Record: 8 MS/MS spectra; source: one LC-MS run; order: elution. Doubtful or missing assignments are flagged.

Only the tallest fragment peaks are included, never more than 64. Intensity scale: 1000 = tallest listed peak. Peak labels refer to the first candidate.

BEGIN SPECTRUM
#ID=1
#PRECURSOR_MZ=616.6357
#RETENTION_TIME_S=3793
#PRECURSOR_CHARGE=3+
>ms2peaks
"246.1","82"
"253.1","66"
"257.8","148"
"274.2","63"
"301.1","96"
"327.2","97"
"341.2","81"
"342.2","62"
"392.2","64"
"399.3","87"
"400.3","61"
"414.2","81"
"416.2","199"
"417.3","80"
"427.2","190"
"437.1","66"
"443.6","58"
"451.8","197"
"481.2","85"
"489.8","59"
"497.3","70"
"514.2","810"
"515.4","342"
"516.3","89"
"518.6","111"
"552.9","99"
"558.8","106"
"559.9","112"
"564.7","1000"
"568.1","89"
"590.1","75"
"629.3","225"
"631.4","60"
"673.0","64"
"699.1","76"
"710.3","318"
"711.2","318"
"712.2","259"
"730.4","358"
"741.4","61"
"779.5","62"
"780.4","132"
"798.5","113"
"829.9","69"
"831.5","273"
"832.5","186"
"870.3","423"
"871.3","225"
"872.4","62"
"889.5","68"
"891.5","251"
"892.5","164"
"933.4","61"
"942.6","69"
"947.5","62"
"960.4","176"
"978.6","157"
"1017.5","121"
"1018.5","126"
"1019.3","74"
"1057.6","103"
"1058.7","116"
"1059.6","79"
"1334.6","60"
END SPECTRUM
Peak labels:
m/z 514.2: y4+
m/z 257.8: y4++
m/z 629.3: y5+
m/z 730.4: y6+
m/z 831.5: y7+
m/z 416.2: y7++
m/z 978.6: y8+
m/z 489.8: y8++
m/z 327.2: y8+++
m/z 711.2: y11++
m/z 564.7: y13+++
m/z 427.2: b3+
m/z 710.3: b5+
m/z 870.3: b6+
m/z 1017.5: b7+
m/z 559.9: b8++
m/z 1334.6: b10+
m/z 497.3: y4-NH3+
m/z 780.4: y12-H2O++
m/z 253.1: b2-H2O+
m/z 399.3: a3+ or y3-H2O+
m/z 515.4: y4+ isotope
m/z 832.5: y7+ isotope
m/z 871.3: b6+ isotope
Proposed peptide: (+27.99)-ELRPWC(+57.02)FTTDPNKR [high]
Molecular formula: C81H122N24O24S
Monoisotopic mass: 1846.8785 Da

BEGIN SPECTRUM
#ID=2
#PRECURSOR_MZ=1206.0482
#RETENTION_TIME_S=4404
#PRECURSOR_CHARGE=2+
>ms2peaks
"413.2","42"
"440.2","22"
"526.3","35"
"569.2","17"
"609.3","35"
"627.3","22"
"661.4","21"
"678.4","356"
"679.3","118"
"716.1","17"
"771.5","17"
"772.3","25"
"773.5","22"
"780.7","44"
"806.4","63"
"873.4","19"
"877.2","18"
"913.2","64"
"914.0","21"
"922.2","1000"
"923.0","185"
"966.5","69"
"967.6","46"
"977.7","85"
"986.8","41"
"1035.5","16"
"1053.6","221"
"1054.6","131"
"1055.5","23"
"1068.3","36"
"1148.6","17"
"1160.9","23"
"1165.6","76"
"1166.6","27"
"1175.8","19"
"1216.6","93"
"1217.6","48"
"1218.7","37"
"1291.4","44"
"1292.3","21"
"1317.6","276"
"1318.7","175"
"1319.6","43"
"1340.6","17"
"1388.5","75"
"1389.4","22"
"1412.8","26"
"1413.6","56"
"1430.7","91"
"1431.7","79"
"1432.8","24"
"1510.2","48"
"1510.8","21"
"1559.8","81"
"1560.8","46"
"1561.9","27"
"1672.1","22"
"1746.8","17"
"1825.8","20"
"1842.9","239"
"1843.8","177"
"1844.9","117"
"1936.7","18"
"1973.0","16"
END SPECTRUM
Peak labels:
m/z 678.4: y6+
m/z 806.4: y7+
m/z 966.5: y8+
m/z 1053.6: y9+
m/z 1216.6: y10+
m/z 1317.6: y11+
m/z 1430.7: y12+
m/z 1559.8: y13+
m/z 780.7: y13++
m/z 1842.9: y16+
m/z 922.2: y16++
m/z 986.8: y17++
m/z 1068.3: y18++
m/z 440.2: b3+
m/z 569.2: b4+
m/z 661.4: y6-NH3+
m/z 1035.5: y9-H2O+
m/z 1412.8: y12-H2O+
m/z 913.2: y16-H2O++
m/z 977.7: y17-H2O++
m/z 1340.6: b11-H2O+
m/z 679.3: y6+ isotope
m/z 967.6: y8+ isotope
m/z 1054.6: y9+ isotope
m/z 1217.6: y10+ isotope
m/z 1318.7: y11+ isotope
m/z 1431.7: y12+ isotope
m/z 1560.8: y13+ isotope
m/z 1843.8: y16+ isotope
Proposed peptide: (+27.99)-TFYEPGEEITYSC(+57.02)KPGYVSR [high]
Molecular formula: C108H155N25O36S
Monoisotopic mass: 2410.0787 Da

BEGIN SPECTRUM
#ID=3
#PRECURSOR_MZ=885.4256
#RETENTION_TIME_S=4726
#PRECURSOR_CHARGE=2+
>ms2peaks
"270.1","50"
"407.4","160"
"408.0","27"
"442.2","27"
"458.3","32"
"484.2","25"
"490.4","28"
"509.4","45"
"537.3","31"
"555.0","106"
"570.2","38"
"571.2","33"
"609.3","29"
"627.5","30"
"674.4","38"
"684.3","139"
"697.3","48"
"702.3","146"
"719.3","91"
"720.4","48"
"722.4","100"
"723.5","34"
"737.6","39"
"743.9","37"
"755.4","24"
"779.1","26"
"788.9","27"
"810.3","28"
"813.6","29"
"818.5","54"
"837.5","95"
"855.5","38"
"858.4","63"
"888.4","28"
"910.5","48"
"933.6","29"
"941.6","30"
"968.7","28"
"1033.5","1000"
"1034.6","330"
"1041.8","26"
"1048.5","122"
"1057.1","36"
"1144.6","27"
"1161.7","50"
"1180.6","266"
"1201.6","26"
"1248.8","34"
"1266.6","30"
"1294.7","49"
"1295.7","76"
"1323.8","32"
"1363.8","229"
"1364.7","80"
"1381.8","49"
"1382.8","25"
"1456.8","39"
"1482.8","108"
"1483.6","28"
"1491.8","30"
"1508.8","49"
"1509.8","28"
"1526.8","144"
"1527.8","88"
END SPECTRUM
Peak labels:
m/z 407.4: y3+
m/z 609.3: y5+
m/z 722.4: y6+
m/z 837.5: y7+
m/z 1033.5: y9+
m/z 1180.6: y10+
m/z 1294.7: y11+
m/z 1381.8: y12+
m/z 1482.8: y13+
m/z 737.6: b6+
m/z 933.6: b8+
m/z 1048.5: b9+
m/z 1161.7: b10+
m/z 1248.8: b11+
m/z 1363.8: b12+
m/z 1526.8: b13+
m/z 270.1: b2-H2O+
m/z 458.3: b4-H2O+
m/z 719.3: b6-H2O+
m/z 1144.6: b10-NH3+
m/z 1508.8: b13-H2O+
m/z 723.5: y6+ isotope
m/z 1034.6: y9+ isotope
m/z 1364.7: b12+ isotope
m/z 1382.8: y12+ isotope
m/z 1483.6: y13+ isotope
m/z 1527.8: b13+ isotope
Proposed peptide: (+27.99)-KMTSNFPVDLSDYPK [high]
Molecular formula: C79H120N18O26S
Monoisotopic mass: 1768.8342 Da

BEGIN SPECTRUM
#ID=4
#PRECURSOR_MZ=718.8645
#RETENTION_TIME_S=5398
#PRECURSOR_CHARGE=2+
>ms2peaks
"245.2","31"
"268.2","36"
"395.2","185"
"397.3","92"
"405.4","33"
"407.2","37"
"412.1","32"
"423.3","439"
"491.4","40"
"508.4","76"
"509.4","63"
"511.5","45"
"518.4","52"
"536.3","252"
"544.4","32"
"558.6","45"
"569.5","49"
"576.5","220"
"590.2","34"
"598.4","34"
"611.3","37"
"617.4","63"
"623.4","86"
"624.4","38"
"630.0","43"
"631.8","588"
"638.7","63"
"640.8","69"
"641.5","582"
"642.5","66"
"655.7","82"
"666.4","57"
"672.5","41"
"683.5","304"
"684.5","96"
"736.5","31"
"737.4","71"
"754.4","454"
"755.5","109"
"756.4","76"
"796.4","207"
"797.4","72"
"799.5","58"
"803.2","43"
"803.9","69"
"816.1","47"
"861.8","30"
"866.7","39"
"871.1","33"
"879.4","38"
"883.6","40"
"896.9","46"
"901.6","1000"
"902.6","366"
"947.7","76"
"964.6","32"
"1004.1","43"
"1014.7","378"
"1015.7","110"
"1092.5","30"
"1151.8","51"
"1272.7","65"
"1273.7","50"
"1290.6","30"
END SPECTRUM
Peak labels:
m/z 397.3: y3+
m/z 544.4: y4+
m/z 641.5: y5+
m/z 754.4: y6+
m/z 901.6: y7+
m/z 1014.7: y8+
m/z 1151.8: y9+
m/z 576.5: y9++
m/z 423.3: b3+
m/z 536.3: b4+
m/z 683.5: b5+
m/z 796.4: b6+
m/z 1290.6: b10+
m/z 623.4: y5-H2O+
m/z 736.5: y6-H2O+
m/z 737.4: y6-NH3+
m/z 883.6: y7-H2O+
m/z 268.2: b2-H2O+
m/z 518.4: b4-H2O+
m/z 666.4: b5-NH3+
m/z 1272.7: b10-H2O+
m/z 395.2: a3+
m/z 642.5: y5+ isotope
m/z 684.5: b5+ isotope
m/z 755.5: y6+ isotope
m/z 797.4: b6+ isotope
m/z 902.6: y7+ isotope
m/z 1015.7: y8+ isotope
Proposed peptide: (+27.99)-EQHLFLPFSYK [high]
Molecular formula: C70H97N15O18
Monoisotopic mass: 1435.7136 Da

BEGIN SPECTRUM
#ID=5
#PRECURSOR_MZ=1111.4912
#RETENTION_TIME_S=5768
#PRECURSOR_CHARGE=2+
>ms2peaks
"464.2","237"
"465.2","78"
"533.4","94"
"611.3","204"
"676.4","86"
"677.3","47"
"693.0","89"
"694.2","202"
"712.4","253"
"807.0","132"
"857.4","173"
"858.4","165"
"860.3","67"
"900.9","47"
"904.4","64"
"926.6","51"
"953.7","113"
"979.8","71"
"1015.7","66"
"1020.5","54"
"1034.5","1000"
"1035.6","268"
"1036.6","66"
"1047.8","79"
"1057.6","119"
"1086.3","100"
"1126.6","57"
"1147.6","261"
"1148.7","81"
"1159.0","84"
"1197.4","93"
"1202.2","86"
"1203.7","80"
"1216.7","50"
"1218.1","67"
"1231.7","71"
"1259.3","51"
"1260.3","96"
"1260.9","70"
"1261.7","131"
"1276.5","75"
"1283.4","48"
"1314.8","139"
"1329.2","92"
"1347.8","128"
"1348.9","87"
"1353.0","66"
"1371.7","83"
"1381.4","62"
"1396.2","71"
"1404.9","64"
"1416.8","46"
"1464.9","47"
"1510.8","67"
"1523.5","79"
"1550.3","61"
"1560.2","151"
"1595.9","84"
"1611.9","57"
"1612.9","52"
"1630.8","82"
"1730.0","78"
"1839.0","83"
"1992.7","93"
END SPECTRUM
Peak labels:
m/z 533.4: y4+
m/z 1034.5: y8+
m/z 1147.6: y9+
m/z 1347.8: y11+
m/z 1510.8: y12+
m/z 1611.9: y13+
m/z 953.7: y15++
m/z 464.2: b3+
m/z 611.3: b4+
m/z 712.4: b5+
m/z 676.4: y5-NH3+
m/z 857.4: b6-H2O+
m/z 1057.6: b8-H2O+
m/z 465.2: b3+ isotope
m/z 677.3: y5-NH3+ isotope
m/z 1035.6: y8+ isotope
m/z 1148.7: y9+ isotope
m/z 1348.9: y11+ isotope
m/z 1612.9: y13+ isotope
Proposed peptide: (+27.99)-C(+57.02)QFFTYSLLPEDC(+57.02)KEEK [high]
Molecular formula: C98H144N22O33S2
Monoisotopic mass: 2220.9708 Da

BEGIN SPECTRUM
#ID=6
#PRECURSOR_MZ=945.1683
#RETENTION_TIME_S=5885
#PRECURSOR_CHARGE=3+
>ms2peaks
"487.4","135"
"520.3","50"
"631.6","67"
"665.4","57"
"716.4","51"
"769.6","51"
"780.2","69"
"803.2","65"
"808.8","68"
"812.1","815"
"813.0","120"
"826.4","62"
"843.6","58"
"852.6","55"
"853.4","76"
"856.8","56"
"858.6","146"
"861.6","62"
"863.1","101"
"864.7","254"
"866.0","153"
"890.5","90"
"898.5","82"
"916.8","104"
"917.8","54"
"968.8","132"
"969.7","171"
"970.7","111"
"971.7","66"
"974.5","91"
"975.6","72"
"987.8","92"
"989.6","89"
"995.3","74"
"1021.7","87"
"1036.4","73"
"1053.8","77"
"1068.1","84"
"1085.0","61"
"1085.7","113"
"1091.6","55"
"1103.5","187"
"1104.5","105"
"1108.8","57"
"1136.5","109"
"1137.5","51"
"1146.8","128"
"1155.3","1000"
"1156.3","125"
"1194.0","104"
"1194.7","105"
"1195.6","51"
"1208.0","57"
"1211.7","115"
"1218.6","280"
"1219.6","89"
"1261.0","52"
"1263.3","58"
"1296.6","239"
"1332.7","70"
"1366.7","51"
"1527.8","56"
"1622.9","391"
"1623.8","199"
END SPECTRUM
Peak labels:
m/z 487.4: y4+
m/z 974.5: y8+
m/z 1103.5: y9+
m/z 1218.6: y10+
m/z 1622.9: y14+
m/z 812.1: y14++
m/z 861.6: y15++
m/z 968.8: y17++
m/z 1155.3: y20++
m/z 1296.6: y23++
m/z 864.7: y23+++
m/z 898.5: b8+
m/z 1211.7: b11+
m/z 866.0: b16++
m/z 1194.7: b11-NH3+
m/z 975.6: y8+ isotope
m/z 1104.5: y9+ isotope
m/z 1195.6: b11-NH3+ isotope
m/z 1219.6: y10+ isotope
m/z 1623.8: y14+ isotope
Proposed peptide: (+27.99)-ITPGKPYILTVPGHLDEMQLDIQAR [very low]

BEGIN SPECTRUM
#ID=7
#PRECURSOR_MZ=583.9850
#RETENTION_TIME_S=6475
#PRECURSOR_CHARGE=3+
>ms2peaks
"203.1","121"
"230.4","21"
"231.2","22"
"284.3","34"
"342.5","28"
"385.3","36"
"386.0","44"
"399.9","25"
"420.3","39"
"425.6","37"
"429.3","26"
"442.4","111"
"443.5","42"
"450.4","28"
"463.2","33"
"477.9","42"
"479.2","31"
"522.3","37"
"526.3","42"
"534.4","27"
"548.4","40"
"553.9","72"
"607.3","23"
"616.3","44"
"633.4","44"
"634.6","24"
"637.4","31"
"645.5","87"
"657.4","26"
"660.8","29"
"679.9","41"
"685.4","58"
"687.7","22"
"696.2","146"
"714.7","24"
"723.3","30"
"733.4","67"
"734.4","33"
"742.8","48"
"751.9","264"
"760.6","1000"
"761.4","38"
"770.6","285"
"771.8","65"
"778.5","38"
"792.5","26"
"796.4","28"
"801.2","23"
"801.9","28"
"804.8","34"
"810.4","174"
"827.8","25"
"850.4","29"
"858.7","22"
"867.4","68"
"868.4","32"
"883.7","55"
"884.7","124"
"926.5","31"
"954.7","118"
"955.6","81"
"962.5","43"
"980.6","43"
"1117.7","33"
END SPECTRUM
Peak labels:
m/z 657.4: y6+
m/z 770.6: y7+
m/z 883.7: y8+
m/z 442.4: y8++
m/z 954.7: y9+
m/z 477.9: y9++
m/z 1117.7: y10+
m/z 645.5: y12++
m/z 696.2: y13++
m/z 760.6: y14++
m/z 810.4: y15++
m/z 231.2: b2+
m/z 633.4: b6+
m/z 796.4: b7+
m/z 867.4: b8+
m/z 980.6: b9+
m/z 203.1: a2+
m/z 751.9: y14-H2O++ or y14-NH3++
m/z 634.6: b6+ isotope
m/z 771.8: y7+ isotope
m/z 868.4: b8+ isotope
m/z 955.6: y9+ isotope
Proposed peptide: MVETTAYALLT(-18.01)SLNLK [low] or MVETTAYALLTS(-18.01)LNLK [very low]

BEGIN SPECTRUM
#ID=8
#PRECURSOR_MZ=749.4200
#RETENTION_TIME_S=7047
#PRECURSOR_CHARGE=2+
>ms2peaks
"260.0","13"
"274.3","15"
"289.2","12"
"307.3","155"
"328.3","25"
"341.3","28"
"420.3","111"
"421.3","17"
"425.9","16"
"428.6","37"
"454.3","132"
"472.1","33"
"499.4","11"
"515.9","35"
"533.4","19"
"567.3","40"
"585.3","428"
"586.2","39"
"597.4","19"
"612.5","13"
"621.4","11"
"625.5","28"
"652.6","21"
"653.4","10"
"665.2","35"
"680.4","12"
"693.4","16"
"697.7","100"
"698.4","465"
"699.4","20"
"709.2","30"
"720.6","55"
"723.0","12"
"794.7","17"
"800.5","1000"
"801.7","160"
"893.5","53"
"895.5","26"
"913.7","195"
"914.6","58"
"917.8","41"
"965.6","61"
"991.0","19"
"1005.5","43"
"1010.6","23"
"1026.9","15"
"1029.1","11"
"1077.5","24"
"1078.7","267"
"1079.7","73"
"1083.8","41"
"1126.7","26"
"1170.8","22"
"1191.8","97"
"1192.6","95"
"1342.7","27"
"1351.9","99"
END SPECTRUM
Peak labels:
m/z 307.3: y2+
m/z 420.3: y3+
m/z 533.4: y4+
m/z 800.5: y7+
m/z 913.7: y8+
m/z 1083.8: y10+
m/z 1170.8: y11+
m/z 328.3: b3+
m/z 472.1: b5+
m/z 585.3: b6+
m/z 698.4: b7+
m/z 965.6: b10+
m/z 1078.7: b11+
m/z 1191.8: b12+
m/z 1351.9: b13+
m/z 289.2: y2-H2O+
m/z 895.5: y8-H2O+
m/z 454.3: b5-H2O+
m/z 567.3: b6-H2O+
m/z 680.4: b7-H2O+
m/z 421.3: y3+ isotope
m/z 699.4: b7+ isotope
m/z 914.6: y8+ isotope
m/z 1079.7: b11+ isotope
Proposed peptide: (+27.99)-DIASGLIGPLIIC(+57.02)K [high]
Molecular formula: C67H116N16O20S
Monoisotopic mass: 1496.8273 Da

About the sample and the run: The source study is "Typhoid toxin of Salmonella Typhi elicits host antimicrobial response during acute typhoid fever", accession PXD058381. Sampled organism(s): Homo sapiens. Plasma proteomics of human participants challenged with wild-type toxigenic or toxin-negative Salmonella Typhi, compared with uninfected baseline samples. The study asks which host proteins are released in response to typhoid toxin during bacteraemia. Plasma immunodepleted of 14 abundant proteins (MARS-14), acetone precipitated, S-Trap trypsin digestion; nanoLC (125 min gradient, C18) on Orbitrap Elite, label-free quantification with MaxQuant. Conditions of this sample: material: blood plasma, immunodepleted of 14 abundant proteins. Digest: trypsin. Fragmentation: CID; instrument: LTQ Orbitrap Elite. MS2 resolution: low (0.5 m/z tolerance).